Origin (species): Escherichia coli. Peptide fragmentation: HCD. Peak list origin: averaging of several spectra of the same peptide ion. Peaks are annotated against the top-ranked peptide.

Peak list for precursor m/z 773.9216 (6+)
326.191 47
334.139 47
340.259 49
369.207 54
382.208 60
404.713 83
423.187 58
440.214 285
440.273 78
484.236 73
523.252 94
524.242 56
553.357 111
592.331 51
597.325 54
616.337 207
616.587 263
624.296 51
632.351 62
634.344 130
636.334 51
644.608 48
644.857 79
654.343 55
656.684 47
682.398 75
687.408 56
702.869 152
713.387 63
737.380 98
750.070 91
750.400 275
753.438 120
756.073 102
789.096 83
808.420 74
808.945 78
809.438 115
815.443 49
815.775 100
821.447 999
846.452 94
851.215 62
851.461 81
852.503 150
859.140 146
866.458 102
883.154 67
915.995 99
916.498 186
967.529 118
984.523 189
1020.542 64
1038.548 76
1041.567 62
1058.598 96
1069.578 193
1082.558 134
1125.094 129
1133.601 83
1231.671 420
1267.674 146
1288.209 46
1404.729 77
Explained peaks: 440.27 [y3], 553.36 [y4], 682.40 [y5], 753.44 [y6], 967.53 [y8], 1082.56 [y9], 1267.67 [y11], 634.34 [y11++], 1404.73 [y12], 702.87 [y12++], 808.95 [y14++], 866.46 [y15++], 916.00 [y16++], 984.52 [y17++], 656.68 [y17+++], 1069.58 [y19++], 713.39 [y19+++], 1133.60 [y20++], 756.07 [y20+++], 789.10 [y21+++], 1231.67 [y22++], 821.45 [y22+++], 1288.21 [y23++], 859.14 [y23+++], 916.50 [y25+++], 340.26 [b3], 1038.55 [b9], 1125.09 [y20-NH3++], 687.41 [b6-H2O], 1020.54 [b9-H2O], 334.14 [internal FEG], 382.21 [internal PVQG], 440.21 [internal PNLD], 632.35 [internal PVQGLH], 654.34 [internal PNLDTI], 809.44 [y14++ 13C]
Rank 1: LLLTTYFEGVTPNLDTITALPVQGLHVDLVHGKDDVAELHKR - 99%
Formula: C210H337N55O63; Share of listed intensity explained: 66%; Bonds covered: 20 of 41; Protein: 5-methyltetrahydropteroyltriglutamate--homocysteine methyltransferase (metE, P25665); Protein positions: 238-279